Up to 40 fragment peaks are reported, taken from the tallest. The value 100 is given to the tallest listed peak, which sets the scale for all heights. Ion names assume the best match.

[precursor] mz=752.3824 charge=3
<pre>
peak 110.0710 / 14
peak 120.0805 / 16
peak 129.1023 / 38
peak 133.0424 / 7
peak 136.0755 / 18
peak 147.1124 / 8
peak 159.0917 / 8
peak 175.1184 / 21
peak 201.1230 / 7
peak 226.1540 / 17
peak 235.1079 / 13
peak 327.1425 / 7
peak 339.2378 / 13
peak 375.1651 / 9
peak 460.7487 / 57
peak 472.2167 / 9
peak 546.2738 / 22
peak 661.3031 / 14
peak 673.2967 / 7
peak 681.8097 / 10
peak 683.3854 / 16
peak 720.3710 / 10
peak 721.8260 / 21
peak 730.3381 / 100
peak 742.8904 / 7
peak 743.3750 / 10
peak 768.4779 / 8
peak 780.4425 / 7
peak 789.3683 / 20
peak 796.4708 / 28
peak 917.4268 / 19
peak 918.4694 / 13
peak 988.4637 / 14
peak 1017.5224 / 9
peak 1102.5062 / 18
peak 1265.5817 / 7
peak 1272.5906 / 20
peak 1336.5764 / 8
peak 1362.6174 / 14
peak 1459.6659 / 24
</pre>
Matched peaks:
  110.0710 immonium H
  136.0755 immonium Y
  159.0917 immonium W
  175.1184 y(1)
  226.1540 b(2)
  339.2378 b(3)
  375.1651 internal-PYN
  472.2167 internal-PPYN
  546.2738 y(4)
  661.3031 y(5)
  673.2967 y(11)-NH3^2
  681.8097 y(11)^2
  683.3854 b(6)
  721.8260 y(12)-NH3^2
  730.3381 y(12)^2
  768.4779 a(7)
  789.3683 y(6)
  796.4708 b(7)
  917.4268 y(7)
  988.4637 y(8)
  1102.5062 y(9)
  1362.6174 y(11)
  1459.6659 y(12)
Top candidate: PKLWSAIPPYNAQQDYHAR, confident, 99%
Chemical formula: C104H151N29O28
Calculated mass: 2254.1283 Da
Error: -1.3 ppm
Explained intensity: 64%
Residues the ladder does not order: P1-K2, W4-A6, P9-Y10, Y16-A18

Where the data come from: Recorded for this sample: run type: standard. Ions fragmented via HCD. No biological sample was used; the peptides were synthesised.